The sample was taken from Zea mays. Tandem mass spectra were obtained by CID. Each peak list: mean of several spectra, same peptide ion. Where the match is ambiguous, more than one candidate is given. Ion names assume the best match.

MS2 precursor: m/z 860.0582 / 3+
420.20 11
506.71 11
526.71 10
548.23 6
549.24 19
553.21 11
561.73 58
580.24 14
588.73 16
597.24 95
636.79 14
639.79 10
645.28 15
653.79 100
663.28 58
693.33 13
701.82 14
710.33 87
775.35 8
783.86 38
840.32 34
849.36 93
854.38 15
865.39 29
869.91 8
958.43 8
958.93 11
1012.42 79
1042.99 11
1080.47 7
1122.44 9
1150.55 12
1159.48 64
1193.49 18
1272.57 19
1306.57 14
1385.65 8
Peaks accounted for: 420.20 (y3), 549.24 (y4), 663.28 (y5), 849.36 (y6), 1012.42 (y7), 506.71 (y7^2+), 1159.48 (y8), 580.24 (y8^2+), 1272.57 (y9), 636.79 (y9^2+), 1385.65 (y10), 693.33 (y10^2+), 869.91 (y14^2+), 840.32 (b7), 1122.44 (b10), 561.73 (b10^2+), 1193.49 (b11), 1306.57 (b12), 653.79 (b12^2+), 710.33 (b13^2+), 783.86 (b14^2+), 865.39 (b15^2+), 958.43 (b16^2+), 553.21 (b10-NH3^2+), 588.73 (b11-NH3^2+), 701.82 (b13-NH3^2+), 775.35 (b14-NH3^2+), 854.38 (parent-NH3^3+), 958.93 (b16^2+ iso1)
What it could be:
1. AHDLC(+57.02)ENPNAALLFYWNEMNR (99%)
Modified residues: carbamidomethylation on C5 | Theoretical neutral mass: 2577.1529 Da | Backbone bonds with an ion: 10 of 20 | Stretches of unproven order: A1-N7, P8-A10, M19-R21